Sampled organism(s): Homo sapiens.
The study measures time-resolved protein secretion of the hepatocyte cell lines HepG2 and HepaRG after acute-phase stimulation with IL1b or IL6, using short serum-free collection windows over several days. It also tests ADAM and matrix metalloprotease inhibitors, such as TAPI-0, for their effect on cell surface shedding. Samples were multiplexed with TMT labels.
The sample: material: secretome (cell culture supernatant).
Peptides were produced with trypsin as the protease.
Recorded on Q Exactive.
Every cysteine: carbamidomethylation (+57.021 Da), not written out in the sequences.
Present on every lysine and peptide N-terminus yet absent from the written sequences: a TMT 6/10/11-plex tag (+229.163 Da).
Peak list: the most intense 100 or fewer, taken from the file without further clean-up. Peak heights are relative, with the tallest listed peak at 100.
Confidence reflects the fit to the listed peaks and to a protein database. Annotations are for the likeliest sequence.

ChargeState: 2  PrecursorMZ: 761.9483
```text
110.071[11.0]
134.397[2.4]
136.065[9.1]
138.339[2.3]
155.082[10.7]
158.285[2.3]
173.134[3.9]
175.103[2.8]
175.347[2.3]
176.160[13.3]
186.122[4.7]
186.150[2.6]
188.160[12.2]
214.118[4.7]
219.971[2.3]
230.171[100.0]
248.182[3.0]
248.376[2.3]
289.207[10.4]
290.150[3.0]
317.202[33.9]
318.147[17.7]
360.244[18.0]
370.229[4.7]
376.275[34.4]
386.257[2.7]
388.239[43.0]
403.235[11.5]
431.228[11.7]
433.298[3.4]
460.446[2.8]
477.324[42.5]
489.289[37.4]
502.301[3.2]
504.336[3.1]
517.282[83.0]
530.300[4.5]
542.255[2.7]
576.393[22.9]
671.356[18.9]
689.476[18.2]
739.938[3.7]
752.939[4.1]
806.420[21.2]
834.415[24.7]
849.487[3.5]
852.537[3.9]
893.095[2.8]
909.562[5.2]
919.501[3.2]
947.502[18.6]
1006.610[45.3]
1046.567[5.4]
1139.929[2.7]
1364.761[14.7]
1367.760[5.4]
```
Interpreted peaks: 376.275: y1, 477.324: y2, 576.393: y3, 689.476: y4, 852.537: y5, 909.562: y6, 1006.610: y7, 317.202: b1, 388.239: b2, 517.282: b3, 671.356: b5, 834.415: b6, 947.502: b7, 1046.567: b8, 370.229: b2-H2O, 289.207: a1, 360.244: a2, 489.289: a3, 806.420: a6, 752.939: precursor-H2O++, 155.082: internal-PG, 318.147: internal-PGY, 431.228: internal-PGYL, 530.300: internal-PGYLV, 230.171: whole tag
Match: SAEPGYLVTK
Confidence: secure, 99%
Modifications: only the fixed ones
Calculated mass: 1521.8808 Da
Observed mass: 1521.882 Da
Residues whose order the peaks leave open: none